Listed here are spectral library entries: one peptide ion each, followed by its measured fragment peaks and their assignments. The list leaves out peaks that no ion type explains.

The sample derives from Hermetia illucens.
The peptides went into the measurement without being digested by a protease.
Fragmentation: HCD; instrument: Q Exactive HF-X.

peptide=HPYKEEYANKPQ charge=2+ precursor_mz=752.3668
[110.072,0.278] [immonium H];
[130.050,0.021] [y1-17];
[136.076,0.031] [immonium Y];
[147.077,0.158] [y1];
[226.119,0.057] [y2-18];
[226.155,0.015] [int. KP];
[227.103,0.063] [y2-17];
[233.129,0.052] [int. PY-28];
[235.119,0.453] [b2];
[243.145,0.050] [int. NK];
[244.130,1.000] [y2];
[261.124,0.024] [int. PY];
[292.165,0.020] [int. YK];
[372.225,0.067] [y3];
[380.172,0.189] [b3-18];
[389.219,0.025] [int. PYK];
[398.182,0.021] [b3];
[486.270,0.030] [y4];
[508.268,0.019] [b4-18];
[518.261,0.019] [int. PYKE];
[550.247,0.020] [int. YKEE];
[553.777,0.032] [y9(2+)];
[557.305,0.022] [y5];
[621.799,0.029] [b10-18(2+)];
[622.297,0.030] [b10-17(2+)];
[635.311,0.016] [y10(2+)];
[637.313,0.014] [b5-18];
[647.303,0.017] [int. PYKEE];
[670.326,0.033] [b11-18(2+)];
[683.836,0.063] [y11(2+)];
[720.369,0.028] [y6];
[743.361,0.143] [prec-18(2+)];
[766.353,0.022] [b6-18];
[784.356,0.033] [b6];
[810.373,0.016] [int. PYKEEY];
[849.416,0.020] [y7];
[929.415,0.019] [b7-18];
[947.424,0.014] [b7];
[978.449,0.032] [y8];
[1000.452,0.035] [b8-18];
[1018.466,0.020] [b8];
[1106.538,0.047] [y9];
[1114.494,0.042] [b9-18];
[1132.506,0.022] [b9];
[1242.591,0.107] [b10-18];
[1260.600,0.033] [b10];
[1269.608,0.032] [y10];
[1366.669,0.015] [y11]
Confidence: 99%

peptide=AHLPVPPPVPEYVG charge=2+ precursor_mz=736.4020
[110.072,0.249] [immonium H];
[136.076,1.000] [immonium Y];
[175.107,0.076] [y2];
[209.104,0.216] [b2];
[294.180,0.062] [int. PVP];
[310.213,0.092] [int. LPV];
[322.188,0.393] [b3];
[356.711,0.124] [b7(2+)];
[390.166,0.475] [int. PEY];
[391.234,0.443] [int. PVPP];
[405.236,0.085] [b8(2+)];
[489.232,0.092] [int. VPEY];
[490.313,0.060] [a5];
[518.313,0.370] [b5];
[564.266,0.184] [y5];
[587.360,0.082] [int. PVPPPV];
[615.367,0.063] [b6];
[617.329,0.119] [int. PPPVPE];
[712.416,0.077] [b7];
[857.444,0.066] [y8];
[908.534,0.440] [b9];
[954.492,0.128] [y9];
[1134.637,0.098] [b11]
Confidence: 99%

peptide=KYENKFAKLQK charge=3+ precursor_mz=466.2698
[101.072,0.043] [immonium Q];
[102.056,0.049] [immonium E];
[120.081,0.261] [immonium F];
[129.102,1.000] [y1-18];
[130.087,0.095] [y1-17];
[136.076,0.260] [immonium Y];
[147.113,0.141] [y1];
[257.161,0.100] [y2-18];
[258.144,0.083] [y2-17];
[275.172,0.055] [y2];
[388.254,0.080] [y3];
[460.293,0.050] [int. FAKL];
[460.598,0.115] [prec-17(3+)];
[516.350,0.054] [y4];
[587.388,0.122] [y5];
[634.853,0.075] [y10(2+)];
[734.458,0.076] [y6]
Confidence: 99%

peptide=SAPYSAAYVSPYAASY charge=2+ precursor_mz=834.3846
[131.082,0.098] [a2];
[136.076,1.000] [immonium Y];
[141.102,0.204] [int. AP-28];
[159.077,0.192] [b2];
[169.097,0.344] [int. AP];
[182.081,0.576] [y1];
[185.092,0.087] [int. SP];
[187.108,0.076] [int. VS];
[230.114,0.100] [int. SAA];
[233.128,0.474] [int. PY-28];
[235.107,0.119] [int. AY];
[238.120,0.092] [b3-18];
[251.103,0.180] [y2-18];
[256.129,0.127] [b3];
[261.123,0.366] [int. PY];
[269.113,0.609] [y2];
[322.140,0.080] [y3-18];
[330.144,0.195] [int. PYS-18];
[332.161,0.393] [int. APY];
[348.155,0.442] [int. PYS];
[391.200,0.103] [a4];
[393.176,0.142] [y4-18];
[401.181,0.253] [b4-18];
[403.198,0.206] [int. PYAA];
[419.192,0.449] [b4];
[488.218,0.099] [b5-18];
[490.228,0.515] [int. PYSAA];
[559.251,0.255] [b6-18];
[577.261,0.151] [b6];
[630.288,0.291] [b7-18];
[648.299,0.095] [b7];
[653.292,0.258] [y6-18];
[671.301,0.177] [y6];
[758.333,0.131] [y7];
[793.348,0.089] [b8-18];
[839.390,0.139] [y8-18]
Confidence: 98%